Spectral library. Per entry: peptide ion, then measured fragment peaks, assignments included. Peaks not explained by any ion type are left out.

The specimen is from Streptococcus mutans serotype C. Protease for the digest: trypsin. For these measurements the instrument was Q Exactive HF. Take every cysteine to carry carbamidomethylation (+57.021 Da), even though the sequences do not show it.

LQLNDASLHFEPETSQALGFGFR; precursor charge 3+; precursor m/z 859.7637
1309.649 ... 100 <y12>
1193.589 ... 89 <b22-17^2+>
242.149 ... 81 <b2>
583.298 ... 41 <y5>
1585.763 ... 39 <y14>
1438.692 ... 37 <y13>
1169.067 ... 37 <y21^2+ isotope>
696.370 ... 36 <y6>
982.503 ... 32 <y9>
767.431 ... 26 <y7>
1083.555 ... 25 <y10>
225.122 ... 25 <b2-17>
1420.691 ... 25 <y13-18>
1168.558 ... 21 <y21^2+>
1722.792 ... 18 <y15>
895.472 ... 17 <y8>
214.155 ... 15 <a2>
1292.613 ... 14 <y12-17>
526.280 ... 7 <y4>
379.206 ... 7 <y3>
626.315 ... 7 <b11-17^2+>
ID confidence: near certain, 99%

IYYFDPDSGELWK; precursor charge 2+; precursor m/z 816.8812
136.076 ... 100 <immonium Y>
249.159 ... 68 <a2>
931.451 ... 64 <y8>
277.154 ... 55 <b2>
120.081 ... 20 <immonium F>
719.369 ... 19 <y6>
283.143 ... 18 <internal-YF-28>
1046.484 ... 16 <y9>
1193.553 ... 14 <y10>
1356.599 ... 13 <y11>
299.139 ... 13 <internal-YY-28>
599.266 ... 11 <internal-PDSGEL>
486.184 ... 10 <internal-PDSGE>
426.165 ... 9 <internal-YFD>
327.132 ... 8 <internal-YY>
129.102 ... 8 <y1-18>
333.193 ... 7 <y2>
147.113 ... 5 <y1>
159.092 ... 5 <immonium W>
440.217 ... 4 <b3>
446.277 ... 4 <y3>
834.396 ... 4 <y7>
1519.674 ... 4 <y12>
311.137 ... 3 <internal-YF>
387.188 ... 3 <internal-SGEL>
ID confidence: near certain, 99%

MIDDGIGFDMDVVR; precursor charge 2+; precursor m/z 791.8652
938.437 ... 100 <y8>
217.136 ... 70 <a2>
1338.597 ... 36 <y12>
1108.534 ... 34 <y10>
120.081 ... 32 <immonium F>
619.320 ... 27 <y5>
175.119 ... 18 <y1>
373.255 ... 17 <y3>
1223.567 ... 17 <y11>
1051.523 ... 14 <y9>
881.417 ... 13 <y7>
401.167 ... 9 <internal-IDDG>
734.342 ... 9 <y6>
245.132 ... 8 <b2>
201.124 ... 8 <internal-ID-28>
288.082 ... 7 <internal-DDG>
471.258 ... 7 <y4-17>
229.117 ... 5 <internal-ID>
171.114 ... 5 <internal-GI>
360.161 ... 5 <b3>
143.118 ... 4 <internal-GI-28>
ID confidence: near certain, 99%

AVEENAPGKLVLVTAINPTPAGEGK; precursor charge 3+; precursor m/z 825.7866
756.386 ... 100 <y8>
558.286 ... 91 <y6>
870.429 ... 48 <y9>
608.411 ... 32 <internal-PGKLVL>
983.516 ... 28 <y10>
614.275 ... 26 <b6>
1108.595 ... 22 <b11>
1155.599 ... 19 <y12>
171.112 ... 18 <b2>
1009.530 ... 16 <b10>
495.328 ... 16 <internal-PGKLV>
1054.548 ... 14 <y11>
1221.685 ... 14 <b12>
283.176 ... 13 <internal-PGK>
355.161 ... 13 <internal-PAGE>
390.196 ... 12 <y4>
738.374 ... 11 <y8-18>
659.336 ... 11 <y7>
540.279 ... 9 <y6-18>
213.159 ... 8 <internal-LV>
853.395 ... 8 <y9-17>
597.245 ... 8 <b6-17>
204.134 ... 8 <y2>
228.133 ... 8 <internal-IN>
543.236 ... 7 <b5>
173.092 ... 6 <internal-TA>
444.172 ... 6 <internal-EENA>
259.092 ... 6 <internal-EE>
554.804 ... 6 <b11^2+>
553.264 ... 6 <internal-PTPAGE>
1254.650 ... 5 <y13>
702.395 ... 5 <b14-18^2+>
185.164 ... 5 <internal-LV-28>
611.342 ... 5 <b12^2+>
505.269 ... 5 <b10^2+>
1320.739 ... 5 <b13>
300.155 ... 5 <b3>
199.109 ... 4 <internal-PT>
429.198 ... 4 <b4>
1367.742 ... 4 <y14>
373.134 ... 4 <internal-EEN>
461.234 ... 4 <y5>
896.440 ... 4 <b9>
212.103 ... 4 <internal-NP>
ID confidence: near certain, 99%

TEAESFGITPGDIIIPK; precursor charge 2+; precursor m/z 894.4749
244.165 ... 100 <y2>
231.097 ... 76 <b2>
852.518 ... 74 <y8>
496.275 ... 58 <internal-PGDII>
953.566 ... 56 <y9>
609.359 ... 52 <internal-PGDIII>
302.135 ... 51 <b3>
1123.670 ... 51 <y11>
383.192 ... 40 <internal-PGDI>
203.102 ... 33 <a2>
270.108 ... 31 <internal-PGD>
201.086 ... 31 <internal-EA>
357.250 ... 30 <y3>
147.113 ... 22 <y1>
288.119 ... 19 <internal-AES>
129.102 ... 18 <y1-18>
431.177 ... 18 <b4>
1270.738 ... 17 <y12>
226.155 ... 14 <y2-18>
583.416 ... 14 <y5>
1066.651 ... 13 <y10>
704.287 ... 8 <b7-18>
500.202 ... 8 <b5-18>
187.144 ... 8 <internal-IT-28>
470.330 ... 8 <y4>
399.225 ... 7 <internal-GDII>
371.154 ... 7 <internal-TPGD>
215.139 ... 6 <internal-IT>
647.263 ... 6 <b6-18>
284.124 ... 5 <b3-18>
217.082 ... 5 <internal-ES>
272.162 ... 5 <internal-GIT>
199.072 ... 5 <internal-ES-18>
227.176 ... 5 <internal-II>
292.128 ... 5 <internal-SFG>
722.296 ... 5 <b7>
130.086 ... 4 <y1-17>
213.088 ... 4 <b2-18>
468.278 ... 4 <y9-18^2+>
ID confidence: near certain, 99%